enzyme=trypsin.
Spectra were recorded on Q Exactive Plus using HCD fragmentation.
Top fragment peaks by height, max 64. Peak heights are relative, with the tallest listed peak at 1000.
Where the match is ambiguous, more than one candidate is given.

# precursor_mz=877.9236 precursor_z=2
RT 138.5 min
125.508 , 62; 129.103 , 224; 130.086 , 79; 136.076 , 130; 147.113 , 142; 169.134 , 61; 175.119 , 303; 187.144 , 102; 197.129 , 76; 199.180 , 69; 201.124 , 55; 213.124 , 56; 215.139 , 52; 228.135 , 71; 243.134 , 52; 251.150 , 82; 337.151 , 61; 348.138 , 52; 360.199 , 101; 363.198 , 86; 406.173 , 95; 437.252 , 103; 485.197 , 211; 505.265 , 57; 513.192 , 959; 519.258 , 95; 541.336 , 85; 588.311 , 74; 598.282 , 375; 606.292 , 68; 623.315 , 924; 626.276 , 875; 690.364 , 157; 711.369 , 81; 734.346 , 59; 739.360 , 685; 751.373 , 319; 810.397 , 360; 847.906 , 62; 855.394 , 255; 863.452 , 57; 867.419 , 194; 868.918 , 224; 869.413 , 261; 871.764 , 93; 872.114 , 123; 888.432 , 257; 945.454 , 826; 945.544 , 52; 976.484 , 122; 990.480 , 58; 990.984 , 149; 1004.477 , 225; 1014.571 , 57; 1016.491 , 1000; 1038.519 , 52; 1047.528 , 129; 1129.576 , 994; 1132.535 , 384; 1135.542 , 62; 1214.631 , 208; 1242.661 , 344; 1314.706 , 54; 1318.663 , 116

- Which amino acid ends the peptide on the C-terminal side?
  Arginine, written R.

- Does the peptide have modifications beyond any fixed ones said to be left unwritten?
  Yes, the peptide has N-ethylmaleimide on C1.

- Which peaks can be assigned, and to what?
  136.076 -> Imm-Y, 175.119 -> y(1), 251.150 -> internal HL, 348.138 -> a(2), 363.198 -> y(3), 485.197 -> a(3), 513.192 -> b(3), 598.282 -> a(4), 606.292 -> y(5)-NH3, 623.315 -> y(5), 626.276 -> b(4), 690.364 -> y(12) 2+, 711.369 -> a(5), 734.346 -> y(6)-NH3, 739.360 -> b(5), 751.373 -> y(6), 810.397 -> b(6), 867.419 -> b(7), 868.918 -> prec-H2O 2+, 869.413 -> prec-NH3 2+, 888.432 -> y(7), 945.454 -> y(8), 976.484 -> a(8), 1004.477 -> b(8), 1016.491 -> y(9), 1129.576 -> y(10), 1132.535 -> b(9), 1242.661 -> y(11)

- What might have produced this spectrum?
  C[+125.0477]FHLLAGHQPYSTR [secure]

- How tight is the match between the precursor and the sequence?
  Computed m/z 877.9252, giving -1.8 ppm error.